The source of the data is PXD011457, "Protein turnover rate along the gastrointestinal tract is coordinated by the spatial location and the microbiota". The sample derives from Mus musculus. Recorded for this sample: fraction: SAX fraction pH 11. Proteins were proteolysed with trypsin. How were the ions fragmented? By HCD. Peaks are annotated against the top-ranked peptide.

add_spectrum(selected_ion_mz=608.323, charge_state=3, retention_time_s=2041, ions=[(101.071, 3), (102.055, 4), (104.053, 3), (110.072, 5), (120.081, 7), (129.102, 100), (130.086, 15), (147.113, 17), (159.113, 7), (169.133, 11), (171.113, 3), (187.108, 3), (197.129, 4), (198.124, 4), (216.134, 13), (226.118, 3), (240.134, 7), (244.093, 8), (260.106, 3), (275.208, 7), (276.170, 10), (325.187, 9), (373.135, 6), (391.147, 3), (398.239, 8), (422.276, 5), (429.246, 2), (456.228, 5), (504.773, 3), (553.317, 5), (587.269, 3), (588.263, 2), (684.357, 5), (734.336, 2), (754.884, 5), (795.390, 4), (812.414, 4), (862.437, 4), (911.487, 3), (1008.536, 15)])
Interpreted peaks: y1-H2O 129.102, y1 147.113, y1-NH3 130.086, y8 1008.536, PVQ internal 325.187, immonium F 120.081, y2 275.208, a2 159.113, NEE internal 373.135, y12²⁺ 754.884, y5 684.357, PVQM internal 456.228, y3 422.276, y4 553.317, y6 812.414, immonium E 102.055, y6-NH3 795.390, immonium M 104.053, immonium Q 101.071, PVQMM internal 587.269, y8²⁺ 504.773, b2 187.108, QMM internal 391.147, y7 911.487, PVQMMF internal 734.336, b4 429.246
Sequence: VSKNEEKPVQMMFKK
Probability: 99%
Also possible: none
Modifications: none
Cleavages seen: 11 of 14
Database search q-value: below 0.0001
Measured neutral mass: 1821.947 Da
Order not shown by the fragments: V1-S2, E5-K7